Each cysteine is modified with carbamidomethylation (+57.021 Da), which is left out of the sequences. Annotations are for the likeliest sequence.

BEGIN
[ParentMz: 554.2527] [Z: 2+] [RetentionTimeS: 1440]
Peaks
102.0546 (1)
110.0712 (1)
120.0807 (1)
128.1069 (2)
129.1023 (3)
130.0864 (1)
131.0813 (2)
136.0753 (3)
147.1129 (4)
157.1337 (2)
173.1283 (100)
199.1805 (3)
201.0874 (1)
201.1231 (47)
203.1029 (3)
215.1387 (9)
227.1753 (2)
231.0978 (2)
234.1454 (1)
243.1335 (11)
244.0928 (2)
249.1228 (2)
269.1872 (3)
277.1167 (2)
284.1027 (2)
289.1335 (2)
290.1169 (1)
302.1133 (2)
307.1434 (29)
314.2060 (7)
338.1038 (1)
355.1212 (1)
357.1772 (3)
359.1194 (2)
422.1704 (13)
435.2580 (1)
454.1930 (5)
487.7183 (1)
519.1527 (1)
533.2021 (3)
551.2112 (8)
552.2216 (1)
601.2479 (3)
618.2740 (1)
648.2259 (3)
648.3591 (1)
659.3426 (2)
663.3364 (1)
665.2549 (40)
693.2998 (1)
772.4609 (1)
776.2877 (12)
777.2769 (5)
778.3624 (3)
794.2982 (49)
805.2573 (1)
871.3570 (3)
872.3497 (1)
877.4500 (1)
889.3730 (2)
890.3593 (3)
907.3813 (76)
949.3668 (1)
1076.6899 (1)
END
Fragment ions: 102.0546 is immonium E, 129.1023 is y1-H2O, 130.0864 is y1-NH3, 147.1129 is y1, 173.1283 is a2, 199.1805 is LL-CO internal, 201.1231 is b2, 215.1387 is LE-CO internal, 227.1753 is LL internal, 243.1335 is LE internal, 244.0928 is EN internal, 289.1335 is y2-H2O, 290.1169 is y2-NH3, 307.1434 is y2, 314.2060 is b3, 357.1772 is LEN internal, 359.1194 is NED internal, 422.1704 is y3, 454.1930 is y7^2+, 519.1527 is NEDC internal, 533.2021 is y4-H2O, 551.2112 is y4, 648.2259 is y5-NH3, 665.2549 is y5, 776.2877 is y6-H2O, 777.2769 is y6-NH3, 794.2982 is y6, 889.3730 is y7-H2O, 890.3593 is y7-NH3, 907.3813 is y7
Candidate peptides: {"SLLENEDCK": "very strong, 99%"}
Theoretical neutral mass: 1106.4914 Da
Precursor mass error: -0.5 ppm
Precursor neutral mass: 1106.491 Da
Stretches of unproven order: S1-L2

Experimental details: Sample details: run type: standard. Dissociation method: HCD. The peptides are synthetic standards.